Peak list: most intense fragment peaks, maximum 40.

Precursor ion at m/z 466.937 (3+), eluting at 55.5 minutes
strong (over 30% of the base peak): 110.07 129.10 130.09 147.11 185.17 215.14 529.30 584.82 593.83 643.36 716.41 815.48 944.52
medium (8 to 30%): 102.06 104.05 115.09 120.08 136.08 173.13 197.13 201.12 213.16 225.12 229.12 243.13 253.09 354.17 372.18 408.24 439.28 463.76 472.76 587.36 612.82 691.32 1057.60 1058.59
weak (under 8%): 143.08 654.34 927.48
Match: IVELEVENRGLK
Conf.: near certain
Runners-up: nothing close
PTMs: none
Intensity explained: 80%
Order not fixed by the main ion series: N8-L11
Marked peaks: a2 185.17, y10(2+) 593.83, y1 147.11, internal-EL-CO 215.14, y8 944.52, y1-H2O 129.10, y7 815.48, y10-H2O(2+) 584.82, y6 716.41, y9(2+) 529.30, y11(2+) 643.36, y1-NH3 130.09, internal-EL 243.13, internal-VE 229.12, b2 213.16, internal-VE-CO 201.12, imm(E) 102.06, y8(2+) 472.76, y5 587.36, y7(2+) 408.24, y9 1057.60, internal-EL-H2O 225.12, internal-ELE 372.18, internal-ELE-H2O 354.17, y8-H2O(2+) 463.76

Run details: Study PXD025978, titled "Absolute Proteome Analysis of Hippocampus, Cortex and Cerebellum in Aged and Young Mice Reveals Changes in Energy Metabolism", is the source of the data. Sample species: Mus musculus. Conditions of this sample: strain: C57BL/10J; extract: SDS lysate, MED FASP LysC and trypsin digest. The enzyme used for digestion was trypsin. Which instrument and fragmentation? Q Exactive HF and HCD.